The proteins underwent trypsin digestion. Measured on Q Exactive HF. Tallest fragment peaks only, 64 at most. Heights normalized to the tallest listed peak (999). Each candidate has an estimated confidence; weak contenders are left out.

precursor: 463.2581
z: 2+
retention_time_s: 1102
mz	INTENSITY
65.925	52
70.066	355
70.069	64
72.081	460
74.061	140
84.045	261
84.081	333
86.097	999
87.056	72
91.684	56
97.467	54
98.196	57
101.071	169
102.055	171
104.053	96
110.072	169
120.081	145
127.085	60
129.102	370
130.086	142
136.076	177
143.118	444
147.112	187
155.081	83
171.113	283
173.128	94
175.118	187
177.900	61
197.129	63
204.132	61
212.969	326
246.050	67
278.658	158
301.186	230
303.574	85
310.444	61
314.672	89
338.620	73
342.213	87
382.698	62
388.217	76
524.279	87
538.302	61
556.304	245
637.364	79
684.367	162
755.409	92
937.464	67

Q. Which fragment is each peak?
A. 147.112 y1 +K, 204.132 y2 +G, 301.186 y3 +P, 388.217 y4 +S, 556.304 y6 +PA, 278.658 y6^2, 684.367 y8 +GA, 755.409 y9 +A, 171.113 b2 +GL, 538.302 b7, 129.102 y1-H2O, 130.086 y1-NH3, 143.118 a2, 127.085 internal PG-CO, 155.081 internal PG, 70.066 P immonium, 84.081 K-NH3 immonium, 86.097 L/I immonium

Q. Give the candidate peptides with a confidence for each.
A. {"GLAGAPASPGK": 0.99}